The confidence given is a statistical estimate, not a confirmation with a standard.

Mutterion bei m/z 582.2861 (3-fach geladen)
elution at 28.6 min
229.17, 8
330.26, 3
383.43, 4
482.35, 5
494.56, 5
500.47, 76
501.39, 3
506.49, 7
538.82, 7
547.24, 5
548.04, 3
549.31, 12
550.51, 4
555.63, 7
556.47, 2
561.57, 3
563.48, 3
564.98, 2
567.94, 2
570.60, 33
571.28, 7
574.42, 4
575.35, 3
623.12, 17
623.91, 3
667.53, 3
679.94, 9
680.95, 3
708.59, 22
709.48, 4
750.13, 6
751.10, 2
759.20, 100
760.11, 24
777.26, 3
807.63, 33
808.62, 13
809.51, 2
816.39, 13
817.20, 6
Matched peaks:
m/z 383.43: y3
m/z 482.35: y4
m/z 549.31: y10^2
m/z 623.12: y11^2
m/z 679.94: y12^2
m/z 759.20: y14^2
m/z 816.39: y15^2
m/z 229.17: b2
m/z 330.26: b3
m/z 500.47: y14-18^3
m/z 807.63: y15-18^2
m/z 708.59: y13^2 or b14-18^2
Peptide call: LDTGNFAWASEAVAHR [99%]
PTMs: none | Precursor mass error: +2.1 ppm | Backbone bonds with an ion: 8 of 15 | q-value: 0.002 | From protein: 40S ribosomal protein S8 (LINF_240026900, A0A6L0XF63) | Residues whose order the peaks leave open: A7-A12, A14-R16

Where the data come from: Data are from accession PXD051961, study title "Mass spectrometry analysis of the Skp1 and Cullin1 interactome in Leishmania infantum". Taxonomy: Leishmania infantum. Promastigote NP-40 lysates (20 mg protein) immunoprecipitated with anti-myc beads, on-bead trypsin digestion, C18 StageTip desalting; EASY-nLC PicoFrit C18 65 min gradient, Orbitrap Velos DDA top20 CID; Proteome Discoverer/Sequest. The sample: material: promastigote cells; genotype: 3xmyc-mCherry::SKP1 tagged; treatment: anti-myc pull-down, bait SKP1; extract: anti-myc immunoprecipitate, on-bead tryptic digest. Enzyme used for proteolysis: trypsin. Acquisition: CID on LTQ Orbitrap Velos. Fragment masses are of low resolution, good to about 0.5 m/z.